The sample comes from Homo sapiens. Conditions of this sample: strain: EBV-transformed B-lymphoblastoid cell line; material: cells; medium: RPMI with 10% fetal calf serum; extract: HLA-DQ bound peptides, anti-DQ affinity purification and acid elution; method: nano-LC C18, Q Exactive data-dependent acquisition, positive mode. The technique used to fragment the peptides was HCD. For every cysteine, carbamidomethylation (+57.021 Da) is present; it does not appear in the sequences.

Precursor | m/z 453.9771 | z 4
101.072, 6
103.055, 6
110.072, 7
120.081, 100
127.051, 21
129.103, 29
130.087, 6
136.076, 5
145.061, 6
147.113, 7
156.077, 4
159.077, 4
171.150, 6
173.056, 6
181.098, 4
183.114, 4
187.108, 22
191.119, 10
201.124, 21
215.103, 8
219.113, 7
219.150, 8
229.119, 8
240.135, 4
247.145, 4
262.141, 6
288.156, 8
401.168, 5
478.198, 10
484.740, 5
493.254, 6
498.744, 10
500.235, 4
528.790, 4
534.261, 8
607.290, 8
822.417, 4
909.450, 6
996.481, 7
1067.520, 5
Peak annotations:
147.11,y1 +K
262.14,y2 +D
607.29,y5 +CGK
822.42,y7 +SK
909.45,y8 +S
996.48,y9 +S
498.74,y9++
1067.52,y10 +A
534.26,y10++
173.06,b2 +GD
401.17,b4 +LD
500.24,b5 +V
129.10,y1-H2O
130.09,y1-NH3
187.11,y3-NH3++
145.06,a2
159.08,internal AS
191.12,internal FA-CO
201.12,internal DL-CO
215.10,internal DV
219.11,internal FA
219.15,internal VF-CO
229.12,internal DL
247.15,internal VF
120.08,imm(F)
Rank 1: GDLDVVFASSSKCGKDK
Confidence: firm, 99%
Elemental formula: C76H125N21O28S; Calculated monoisotopic mass: 1811.8724 Da; Bonds covered: 10 of 16; Precursor neutral mass: 1811.879 Da; Stretches of unproven order: G1-D2, L3-D4, V6-F7, S11-K12, C13-K15